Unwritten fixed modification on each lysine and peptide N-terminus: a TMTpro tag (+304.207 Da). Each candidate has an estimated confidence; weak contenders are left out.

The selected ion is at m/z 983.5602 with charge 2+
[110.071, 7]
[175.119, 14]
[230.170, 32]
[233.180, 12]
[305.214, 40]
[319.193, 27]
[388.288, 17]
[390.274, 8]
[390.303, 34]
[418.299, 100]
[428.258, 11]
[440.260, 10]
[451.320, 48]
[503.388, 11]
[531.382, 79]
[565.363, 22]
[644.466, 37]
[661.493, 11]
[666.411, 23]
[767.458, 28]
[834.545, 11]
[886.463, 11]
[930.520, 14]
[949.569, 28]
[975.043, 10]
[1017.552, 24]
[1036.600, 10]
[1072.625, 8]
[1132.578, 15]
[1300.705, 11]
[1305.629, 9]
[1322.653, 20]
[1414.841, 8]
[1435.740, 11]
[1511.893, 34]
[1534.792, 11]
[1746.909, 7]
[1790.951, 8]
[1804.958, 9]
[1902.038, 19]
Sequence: LIIW(kyn)DSYTTNK (prob. 90%)
Monoisotopic mass: 1965.1068 Da
Precursor error: -0.5 ppm
Matched intensity: 69%
Cleavages seen: 10 of 10
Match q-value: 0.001
Stretches of unproven order: none
Explained peaks: y1 at 451.320, y2 at 565.363, y3 at 666.411, y4 at 767.458, y5 at 930.520, y6 at 1017.552, y7 at 1132.578, y8 at 1322.653, y9 at 1435.740, b1 at 418.299, b2 at 531.382, b3 at 644.466, b4 at 834.545, b5 at 949.569, b6 at 1036.600, b8 at 1300.705, y8-17 at 1305.629, a1 at 390.303, a2 at 503.388, p-17^2 at 975.043, whole tag at 305.214

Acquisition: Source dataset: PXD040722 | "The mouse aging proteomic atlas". Sample origin: Mus musculus. Recorded for this sample: strain: C57BL/6J; genotype: wild type; mixed in run: ages 6, 15, 24 and 30 months. Proteins were proteolysed with trypsin. Source instrument: Orbitrap Fusion Lumos.